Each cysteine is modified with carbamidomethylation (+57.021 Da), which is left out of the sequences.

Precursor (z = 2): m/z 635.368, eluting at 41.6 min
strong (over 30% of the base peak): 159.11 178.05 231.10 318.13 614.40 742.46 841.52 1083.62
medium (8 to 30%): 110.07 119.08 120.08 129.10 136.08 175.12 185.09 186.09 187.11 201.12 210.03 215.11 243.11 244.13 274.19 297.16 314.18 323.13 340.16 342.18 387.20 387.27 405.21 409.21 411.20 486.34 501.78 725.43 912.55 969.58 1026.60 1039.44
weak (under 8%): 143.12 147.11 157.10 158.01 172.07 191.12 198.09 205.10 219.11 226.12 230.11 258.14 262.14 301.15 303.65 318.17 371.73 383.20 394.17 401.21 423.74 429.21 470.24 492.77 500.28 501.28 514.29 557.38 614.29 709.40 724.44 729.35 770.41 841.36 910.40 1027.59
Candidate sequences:
- SVGGGAVQGAVIVR (very strong)
Molecular formula: C54H96N18O17 | Calculated mass: 1268.7201 Da | Protein match: Secreted protein (RAM_40730, A0A9R0P5C2) | Position in protein: 73-86 | Protein's organism: Amycolatopsis mediterranei | Residues whose order the peaks leave open: S1-V2
Peak annotations:
internal VG-CO 129.10
internal VG 157.10
a2+ 159.11
internal GGG 172.07
y1+ 175.12
internal QG 186.09
b2+ 187.11
b3-H2O+ 226.12
internal GGGA 243.11
b3+ 244.13
y2+ 274.19
b4+ 301.15
b5-H2O+ 340.16
y7++ 371.73
y3+ 387.27
a6+ 401.21
b6-H2O+ 411.20
b6+ 429.21
y4+ 486.34
y5+ 557.38
y6+ 614.40
y7-NH3+ 725.43
y7+ 742.46
y8+ 841.52
y9+ 912.55
y10+ 969.58
y11+ 1026.60
y12+ 1083.62

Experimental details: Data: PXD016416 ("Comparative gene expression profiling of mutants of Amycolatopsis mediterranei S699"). The sample analysed here came from Amycolatopsis mediterranei S699. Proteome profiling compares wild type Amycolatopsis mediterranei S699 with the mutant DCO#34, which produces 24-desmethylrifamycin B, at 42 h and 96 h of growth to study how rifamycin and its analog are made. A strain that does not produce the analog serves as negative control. Conditions of this sample: material: cells. Digestion protease: trypsin. Recorded on Q Exactive.